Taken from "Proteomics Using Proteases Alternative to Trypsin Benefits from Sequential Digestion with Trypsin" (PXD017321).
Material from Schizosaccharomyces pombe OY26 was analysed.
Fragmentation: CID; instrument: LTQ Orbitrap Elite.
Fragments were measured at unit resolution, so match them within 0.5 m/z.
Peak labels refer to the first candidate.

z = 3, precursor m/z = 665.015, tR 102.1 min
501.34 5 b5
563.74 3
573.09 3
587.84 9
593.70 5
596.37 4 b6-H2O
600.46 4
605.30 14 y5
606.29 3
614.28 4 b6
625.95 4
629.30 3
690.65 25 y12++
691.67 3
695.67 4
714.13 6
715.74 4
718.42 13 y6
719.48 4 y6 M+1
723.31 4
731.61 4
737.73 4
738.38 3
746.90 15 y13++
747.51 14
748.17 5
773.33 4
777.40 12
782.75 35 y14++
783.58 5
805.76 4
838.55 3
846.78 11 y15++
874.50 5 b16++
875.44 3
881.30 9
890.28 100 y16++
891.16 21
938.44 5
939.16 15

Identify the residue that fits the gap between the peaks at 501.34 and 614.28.
The gap is 112.94, which matches leucine or isoleucine (L/I), residue mass 113.08.

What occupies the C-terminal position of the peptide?
The residue is valine (V).

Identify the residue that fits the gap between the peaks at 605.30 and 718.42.
The two peaks differ by 113.12; this matches leucine or isoleucine (L/I), residue mass 113.08.

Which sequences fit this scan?
DVSQALAPFKSMITEEKV
Probability correct: 99%

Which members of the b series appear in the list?
b5, b6 and b16.